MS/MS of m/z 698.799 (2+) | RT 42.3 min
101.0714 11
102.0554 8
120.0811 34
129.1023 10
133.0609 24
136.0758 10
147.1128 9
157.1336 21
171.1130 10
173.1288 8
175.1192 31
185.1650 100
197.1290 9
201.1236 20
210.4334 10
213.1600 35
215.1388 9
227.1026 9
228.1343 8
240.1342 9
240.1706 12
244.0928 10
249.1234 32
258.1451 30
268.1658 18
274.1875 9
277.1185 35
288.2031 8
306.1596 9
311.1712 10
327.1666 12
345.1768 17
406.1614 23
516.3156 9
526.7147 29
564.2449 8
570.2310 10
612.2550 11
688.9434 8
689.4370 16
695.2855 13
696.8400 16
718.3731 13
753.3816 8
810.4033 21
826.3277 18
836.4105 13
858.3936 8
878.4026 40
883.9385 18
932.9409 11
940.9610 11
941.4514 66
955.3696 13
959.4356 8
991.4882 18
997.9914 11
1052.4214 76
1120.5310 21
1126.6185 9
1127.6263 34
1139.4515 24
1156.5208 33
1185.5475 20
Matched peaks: y1 175.1192 | y2 306.1596 | y4 564.2449 | y5 695.2855 | y6 826.3277 | y7 955.3696 | y8 1052.4214 | y8^2+ 526.7147 | y9 1139.4515 | y9^2+ 570.2310 | b3 258.1451 | b4 345.1768 | b3-H2O 240.1342 | b4-H2O 327.1666 | imm E 102.0554
Likeliest peptide: SGLSPEMMEEMR
Confidence: 99%
Alternative assignments: none close
Modifications: none | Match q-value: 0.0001 | Species: Synechocystis sp. | Order not fixed by the main ion series: S1-L3

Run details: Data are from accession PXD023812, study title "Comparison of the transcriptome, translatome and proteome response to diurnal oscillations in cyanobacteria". Material from Synechocystis sp. PCC 6803 substr. GT-I was analysed. The study asks why oscillating transcription under day-night cycles does not translate into oscillating protein levels in cyanobacteria. Synechocystis sp. PCC 6803 was grown in a turbidostat photobioreactor under an artificial sinusoidal day-night light regime and sampled at five diurnal time points in duplicate. The runs are the shotgun proteomics layer of a transcriptome, translatome and proteome comparison. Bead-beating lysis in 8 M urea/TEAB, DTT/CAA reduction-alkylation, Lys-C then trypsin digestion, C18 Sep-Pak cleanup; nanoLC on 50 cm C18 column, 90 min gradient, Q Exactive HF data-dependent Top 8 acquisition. The sample: strain: PCC 6803 substrain GT-I; material: cells; medium: BG-11; setting: turbidostat photobioreactor, artificial day-night light regime, 7% CO2. Enzyme used for proteolysis: trypsin. These are HCD spectra acquired on Q Exactive HF.